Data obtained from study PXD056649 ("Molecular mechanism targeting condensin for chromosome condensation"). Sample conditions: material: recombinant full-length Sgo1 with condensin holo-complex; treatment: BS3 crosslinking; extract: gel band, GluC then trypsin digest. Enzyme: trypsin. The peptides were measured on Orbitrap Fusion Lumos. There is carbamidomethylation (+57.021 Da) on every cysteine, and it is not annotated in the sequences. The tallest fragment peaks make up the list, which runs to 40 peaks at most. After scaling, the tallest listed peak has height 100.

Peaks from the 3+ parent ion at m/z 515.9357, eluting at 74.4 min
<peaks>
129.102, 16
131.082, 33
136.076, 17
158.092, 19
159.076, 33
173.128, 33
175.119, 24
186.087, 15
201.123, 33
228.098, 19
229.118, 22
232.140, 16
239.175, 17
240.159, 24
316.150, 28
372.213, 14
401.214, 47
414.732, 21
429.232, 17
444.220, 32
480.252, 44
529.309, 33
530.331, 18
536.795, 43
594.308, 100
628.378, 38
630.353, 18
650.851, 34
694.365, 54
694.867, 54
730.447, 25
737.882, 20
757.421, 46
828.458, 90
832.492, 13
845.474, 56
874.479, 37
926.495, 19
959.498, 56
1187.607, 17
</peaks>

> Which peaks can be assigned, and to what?
594.308 y10++, 828.458 y7, 959.498 y8, 694.365 y12++, 694.867 y12++ isotope, 401.214 y3, 757.421 y6, 480.252 y8++, 536.795 y9++, 628.378 y5, 650.851 y11++, 529.309 y4, 131.082 a2, 201.123 SL internal, 159.076 b2, 173.128 SL-CO internal, 316.150 SLD internal, 175.119 y1, 229.118 LD internal, 414.732 y7++, 737.882 y13++, 158.092 y1-NH3, 228.098 b3-H2O, 1187.607 y10, 429.232 SLDL internal

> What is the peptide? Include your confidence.
ASSLDLMAEVKPER
Posterior probability: 99%

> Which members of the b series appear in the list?
b2.

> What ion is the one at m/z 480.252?
Ion: y8++. m/z: 480.252. Corresponds to the last 8 residues (MAEVKPER), charge 2+.

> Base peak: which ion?
Ion: y10++. m/z: 594.308. Corresponds to the last 10 residues (DLMAEVKPER), charge 2+.

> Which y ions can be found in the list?
y1, y3, y4, y5, y6, y7, y8, y9, y10, y11, y12 and y13.